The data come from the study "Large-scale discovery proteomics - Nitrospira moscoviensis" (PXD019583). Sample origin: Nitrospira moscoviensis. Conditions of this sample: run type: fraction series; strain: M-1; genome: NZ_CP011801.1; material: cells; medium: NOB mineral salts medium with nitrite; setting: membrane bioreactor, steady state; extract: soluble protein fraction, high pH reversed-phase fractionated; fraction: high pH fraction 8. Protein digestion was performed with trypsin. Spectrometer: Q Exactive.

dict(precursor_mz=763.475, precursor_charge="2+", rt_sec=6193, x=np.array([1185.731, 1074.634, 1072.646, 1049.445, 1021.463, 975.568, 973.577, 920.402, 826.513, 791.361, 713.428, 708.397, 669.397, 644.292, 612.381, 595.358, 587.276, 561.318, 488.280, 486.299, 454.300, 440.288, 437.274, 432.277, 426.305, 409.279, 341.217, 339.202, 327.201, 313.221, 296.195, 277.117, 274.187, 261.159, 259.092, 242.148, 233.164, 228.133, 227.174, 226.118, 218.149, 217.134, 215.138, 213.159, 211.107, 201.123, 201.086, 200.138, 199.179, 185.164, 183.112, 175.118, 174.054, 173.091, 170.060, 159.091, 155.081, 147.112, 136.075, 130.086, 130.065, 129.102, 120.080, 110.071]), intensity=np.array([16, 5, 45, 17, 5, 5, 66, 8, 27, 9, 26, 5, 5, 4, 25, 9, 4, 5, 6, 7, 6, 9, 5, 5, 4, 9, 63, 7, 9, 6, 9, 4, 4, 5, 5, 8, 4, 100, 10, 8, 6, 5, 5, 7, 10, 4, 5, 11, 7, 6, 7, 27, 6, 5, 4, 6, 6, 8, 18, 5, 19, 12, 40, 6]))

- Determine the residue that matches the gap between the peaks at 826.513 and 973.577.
  Gap: 147.064 | Match: phenylalanine (F) | Residue mass: 147.068

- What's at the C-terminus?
  R = arginine.

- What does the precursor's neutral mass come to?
  First m/z − 1.00728, then × 2: 1524.935 Da.

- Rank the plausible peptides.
  1. LNLLVFLTPQLVR: 99%

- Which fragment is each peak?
  m/z 175.118: y1
m/z 274.187: y2
m/z 612.381: y5
m/z 713.428: y6
m/z 826.513: y7
m/z 973.577: y8
m/z 1072.646: y9
m/z 1185.731: y10
m/z 228.133: b2
m/z 341.217: b3
m/z 454.300: b4
m/z 595.358: y5-NH3
m/z 211.107: b2-NH3
m/z 437.274: b4-NH3
m/z 200.138: a2
m/z 313.221: a3
m/z 426.305: a4
m/z 185.164: internal LV-CO
m/z 199.179: internal LL-CO
m/z 213.159: internal LV
m/z 215.138: internal LT
m/z 226.118: internal PQ
m/z 227.174: internal LL
m/z 233.164: internal FL-CO
m/z 242.148: internal QL
m/z 261.159: internal FL
m/z 339.202: internal PQL
m/z 440.288: internal NLLV
m/z 120.080: F immonium

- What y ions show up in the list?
  y1, y2, y5, y6, y7, y8, y9 and y10.

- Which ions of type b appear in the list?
  b2, b3 and b4.

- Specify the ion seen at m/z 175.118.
  The peak at m/z 175.118 is the ion y1, which here means the last residue (R), charge 1+.

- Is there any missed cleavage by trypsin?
  It has none.